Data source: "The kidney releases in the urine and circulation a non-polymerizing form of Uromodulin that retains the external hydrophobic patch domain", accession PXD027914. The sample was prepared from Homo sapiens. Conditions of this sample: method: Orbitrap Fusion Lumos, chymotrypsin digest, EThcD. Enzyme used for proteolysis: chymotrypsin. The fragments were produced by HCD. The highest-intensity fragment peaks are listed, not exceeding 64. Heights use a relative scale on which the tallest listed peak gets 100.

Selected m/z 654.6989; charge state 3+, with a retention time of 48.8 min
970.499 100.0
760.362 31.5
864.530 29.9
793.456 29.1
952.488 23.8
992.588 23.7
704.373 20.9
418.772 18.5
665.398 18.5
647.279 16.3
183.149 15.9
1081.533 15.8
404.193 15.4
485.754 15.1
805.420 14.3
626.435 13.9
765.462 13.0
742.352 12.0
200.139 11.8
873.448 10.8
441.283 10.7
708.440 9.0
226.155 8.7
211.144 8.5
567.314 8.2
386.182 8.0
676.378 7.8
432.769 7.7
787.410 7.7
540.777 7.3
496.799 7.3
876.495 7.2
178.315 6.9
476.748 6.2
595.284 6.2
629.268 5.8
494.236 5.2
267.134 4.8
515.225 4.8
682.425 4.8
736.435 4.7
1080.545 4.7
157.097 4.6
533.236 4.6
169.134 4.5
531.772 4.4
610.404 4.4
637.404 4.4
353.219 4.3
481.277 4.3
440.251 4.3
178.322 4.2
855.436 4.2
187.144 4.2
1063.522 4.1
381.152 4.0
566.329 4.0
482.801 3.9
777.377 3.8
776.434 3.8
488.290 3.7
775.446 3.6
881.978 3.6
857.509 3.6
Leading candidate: KAPKSPVGVQPILNEHTF 99%
PTMs: none
Elemental formula: C90H144N24O25
Calculated monoisotopic mass: 1961.0734 Da
Explained intensity: 71%
Backbone bonds with an ion: 11 of 17
Matched peaks:
970.499 100.0 "y8"
760.362 31.5 "y6"
864.530 29.9 "b9"
793.456 29.1 "n/a"
952.488 23.8 "y8-H2O"
992.588 23.7 "b10"
704.373 20.9 "internal-PILNEH"
418.772 18.5 "n/a"
665.398 18.5 "n/a"
647.279 16.3 "y5"
183.149 15.9 "internal-PI-CO"
1081.533 15.8 "y9-NH3"
404.193 15.4 "y3"
485.754 15.1 "y8++"
805.420 14.3 "n/a"
626.435 13.9 "n/a"
765.462 13.0 "b8"
742.352 12.0 "y6-H2O"
200.139 11.8 "b2"
873.448 10.8 "y7"
441.283 10.7 "n/a"
708.440 9.0 "b7"
226.155 8.7 "internal-PK"
211.144 8.5 "internal-PI"
567.314 8.2 "internal-PILNE"
386.182 8.0 "y3-H2O"
676.378 7.8 "n/a"
432.769 7.7 "b9++"
787.410 7.7 "n/a"
540.777 7.3 "y9-H2O++"
496.799 7.3 "b10++"
876.495 7.2 "n/a"
178.315 6.9 "n/a"
476.748 6.2 "y8-H2O++"
595.284 6.2 "n/a"
629.268 5.8 "y5-H2O"
494.236 5.2 "internal-LNEH"
267.134 4.8 "y2"
515.225 4.8 "y4-H2O"
682.425 4.8 "n/a"
736.435 4.7 "n/a"
1080.545 4.7 "y9-H2O"
157.097 4.6 "internal-VG"
533.236 4.6 "y4"
169.134 4.5 "n/a"
531.772 4.4 "n/a"
610.404 4.4 "n/a"
637.404 4.4 "n/a"
353.219 4.3 "internal-PVGV"
481.277 4.3 "internal-PVGVQ"
440.251 4.3 "n/a"
178.322 4.2 "n/a"
855.436 4.2 "y7-H2O"
187.144 4.2 "n/a"
1063.522 4.1 "n/a"
381.152 4.0 "internal-NEH"
566.329 4.0 "internal-PKSPVG"
482.801 3.9 "n/a"
777.377 3.8 "n/a"
776.434 3.8 "n/a"
488.290 3.7 "b10-NH3++"
775.446 3.6 "n/a"
881.978 3.6 "y16++"
857.509 3.6 "n/a"